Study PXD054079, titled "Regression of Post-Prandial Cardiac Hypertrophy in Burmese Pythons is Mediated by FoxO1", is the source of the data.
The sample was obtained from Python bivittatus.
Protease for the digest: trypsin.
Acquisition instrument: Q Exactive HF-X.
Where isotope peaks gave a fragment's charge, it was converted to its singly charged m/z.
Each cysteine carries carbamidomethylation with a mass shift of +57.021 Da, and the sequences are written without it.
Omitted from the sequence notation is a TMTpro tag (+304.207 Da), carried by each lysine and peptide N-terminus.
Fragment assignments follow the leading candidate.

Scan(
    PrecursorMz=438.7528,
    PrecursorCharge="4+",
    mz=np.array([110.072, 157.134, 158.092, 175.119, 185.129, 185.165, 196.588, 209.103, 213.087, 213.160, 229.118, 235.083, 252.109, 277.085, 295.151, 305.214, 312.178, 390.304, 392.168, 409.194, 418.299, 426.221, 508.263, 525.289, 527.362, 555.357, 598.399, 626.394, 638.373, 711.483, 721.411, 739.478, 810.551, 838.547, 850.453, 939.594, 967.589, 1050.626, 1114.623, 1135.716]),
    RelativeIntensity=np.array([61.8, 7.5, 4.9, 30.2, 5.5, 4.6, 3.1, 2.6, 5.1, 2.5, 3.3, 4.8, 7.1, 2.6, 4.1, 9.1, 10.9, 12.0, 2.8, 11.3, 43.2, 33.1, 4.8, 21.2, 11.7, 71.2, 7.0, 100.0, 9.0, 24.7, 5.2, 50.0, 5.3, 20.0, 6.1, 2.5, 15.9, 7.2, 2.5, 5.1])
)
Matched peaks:
175.119 y1
312.178 y2
426.221 y3
525.289 y4
638.373 y5
418.299 b1
555.357 b2
626.394 b3
739.478 b4
838.547 b5
967.589 b6
1114.623 b7
158.092 y1-NH3
295.151 y2-NH3
409.194 y3-NH3
508.263 y4-NH3
721.411 y6-CH4SO
850.453 y7-CH4SO
1050.626 b7-CH4SO
390.304 a1
527.362 a2
598.399 a3
711.483 a4
810.551 a5
939.594 a6
157.134 int AI-CO
185.129 int AI
185.165 int IV-CO
209.103 int HA
213.160 int IV
229.118 int VE
252.109 int NH
277.085 int EM[Oxidation]
110.072 immonium H
305.214 tag ion
Assignment: LHAIVEM[Oxidation]LVNHR (0.99)
PTMs: oxidation on M7 | Formula: C71[13C]7H131N21[15N]2O20S | Calculated mass: 1750.9837 Da | Precursor mass error: -0.9 ppm | Explained intensity: 97% | Bonds covered: 11 of 11 | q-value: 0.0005 | Protein's organism: Python bivittatus | Neutral mass: 1750.982 Da | Order not fixed by the main ion series: none